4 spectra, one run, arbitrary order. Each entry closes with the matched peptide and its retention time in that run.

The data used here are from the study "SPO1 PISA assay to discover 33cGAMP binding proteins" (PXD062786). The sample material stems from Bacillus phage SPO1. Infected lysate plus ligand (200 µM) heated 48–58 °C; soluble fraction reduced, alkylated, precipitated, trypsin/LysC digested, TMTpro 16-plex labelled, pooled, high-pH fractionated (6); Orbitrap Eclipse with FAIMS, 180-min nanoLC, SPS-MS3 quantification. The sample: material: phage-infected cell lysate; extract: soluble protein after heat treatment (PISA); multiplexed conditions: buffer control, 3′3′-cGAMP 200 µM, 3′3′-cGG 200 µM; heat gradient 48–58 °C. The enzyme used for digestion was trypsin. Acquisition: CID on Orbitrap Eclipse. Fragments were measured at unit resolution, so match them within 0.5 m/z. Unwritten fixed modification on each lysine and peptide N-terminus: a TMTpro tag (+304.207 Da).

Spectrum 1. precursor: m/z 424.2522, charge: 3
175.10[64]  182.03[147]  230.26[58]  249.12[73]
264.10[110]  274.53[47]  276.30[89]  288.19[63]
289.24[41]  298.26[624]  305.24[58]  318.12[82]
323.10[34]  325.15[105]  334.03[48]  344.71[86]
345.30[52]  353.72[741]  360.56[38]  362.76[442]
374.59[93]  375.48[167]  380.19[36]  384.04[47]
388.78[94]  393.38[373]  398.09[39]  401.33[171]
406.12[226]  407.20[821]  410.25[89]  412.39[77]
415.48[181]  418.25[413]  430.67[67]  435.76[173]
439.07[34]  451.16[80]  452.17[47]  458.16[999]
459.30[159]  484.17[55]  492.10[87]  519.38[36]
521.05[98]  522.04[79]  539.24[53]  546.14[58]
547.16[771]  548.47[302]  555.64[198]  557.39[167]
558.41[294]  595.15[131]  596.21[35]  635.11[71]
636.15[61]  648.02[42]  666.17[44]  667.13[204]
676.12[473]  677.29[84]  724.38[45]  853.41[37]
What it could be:
1. LEEHGLLR: 0.99
Annotated peaks:
ion	m/z
y4	458.16
b4²⁺	407.20
b2	547.16
y5²⁺	298.26
b3	676.12
y6²⁺	362.76
b7²⁺	548.47
b5²⁺	435.76
y3	401.33
y4 isotope	459.30
y5	595.15
b6²⁺	492.10
b3 isotope	677.29
y1	175.10
y2	288.19
y6	724.38
y7	853.41
y5 isotope	596.21
Eluted at 68.1 min

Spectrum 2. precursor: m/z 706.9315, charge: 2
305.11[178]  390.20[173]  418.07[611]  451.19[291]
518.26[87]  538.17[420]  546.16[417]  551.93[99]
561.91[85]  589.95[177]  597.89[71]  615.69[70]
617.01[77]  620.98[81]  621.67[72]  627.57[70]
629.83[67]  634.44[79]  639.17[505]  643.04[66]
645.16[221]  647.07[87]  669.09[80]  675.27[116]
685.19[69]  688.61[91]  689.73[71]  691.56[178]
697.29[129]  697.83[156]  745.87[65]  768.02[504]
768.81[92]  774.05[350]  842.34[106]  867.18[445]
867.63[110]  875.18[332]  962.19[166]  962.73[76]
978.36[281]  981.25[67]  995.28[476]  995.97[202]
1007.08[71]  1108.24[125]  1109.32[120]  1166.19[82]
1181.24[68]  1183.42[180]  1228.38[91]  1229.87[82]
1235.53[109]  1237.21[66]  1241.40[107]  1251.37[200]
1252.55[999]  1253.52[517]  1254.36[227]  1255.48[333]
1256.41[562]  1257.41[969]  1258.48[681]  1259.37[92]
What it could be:
1. LQVETSK: 0.99
Annotated peaks:
ion	m/z
b1	418.07
y3	639.17
y4	768.02
y6	995.28
y5	867.18
y2	538.17
b2	546.16
b4	774.05
b5	875.18
y1	451.19
y6-NH3	978.36
b3	645.16
a1	390.20
b6	962.19
precursor-H2O²⁺	697.83
a2	518.26
a3	617.01
Eluted at 76.2 min

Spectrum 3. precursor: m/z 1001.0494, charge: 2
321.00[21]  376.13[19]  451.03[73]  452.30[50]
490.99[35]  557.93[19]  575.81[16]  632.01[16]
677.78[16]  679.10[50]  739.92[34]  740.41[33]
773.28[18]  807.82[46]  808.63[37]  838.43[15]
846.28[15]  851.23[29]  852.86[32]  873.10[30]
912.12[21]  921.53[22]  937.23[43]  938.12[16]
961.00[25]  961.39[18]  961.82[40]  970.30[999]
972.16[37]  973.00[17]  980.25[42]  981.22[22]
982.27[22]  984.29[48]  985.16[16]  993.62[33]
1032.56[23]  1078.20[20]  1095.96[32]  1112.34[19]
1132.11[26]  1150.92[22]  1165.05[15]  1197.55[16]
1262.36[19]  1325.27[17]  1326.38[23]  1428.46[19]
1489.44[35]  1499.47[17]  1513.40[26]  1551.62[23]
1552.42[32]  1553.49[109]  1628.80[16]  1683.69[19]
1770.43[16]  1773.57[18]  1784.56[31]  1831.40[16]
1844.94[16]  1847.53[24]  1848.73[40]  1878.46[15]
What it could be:
1. ADGQGGVAAYQIDK: 0.90
Annotated peaks:
ion	m/z
y5	970.30
y1	451.03
y3	679.10
b2	490.99
Eluted at 89.5 min

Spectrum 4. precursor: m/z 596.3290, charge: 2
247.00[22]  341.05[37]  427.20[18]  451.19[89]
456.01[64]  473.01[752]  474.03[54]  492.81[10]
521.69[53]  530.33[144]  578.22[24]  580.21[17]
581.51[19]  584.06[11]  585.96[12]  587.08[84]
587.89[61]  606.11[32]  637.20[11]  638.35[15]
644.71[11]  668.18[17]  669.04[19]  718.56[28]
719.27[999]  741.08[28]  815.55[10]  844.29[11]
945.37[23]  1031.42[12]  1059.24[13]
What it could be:
1. TSLLPENN: 0.99
Annotated peaks:
ion	m/z
b4	719.27
y4	473.01
precursor-H2O²⁺	587.08
y4-NH3	456.01
y4 isotope	474.03
b3	606.11
a3	578.22
b6	945.37
y2	247.00
Eluted at 88.3 min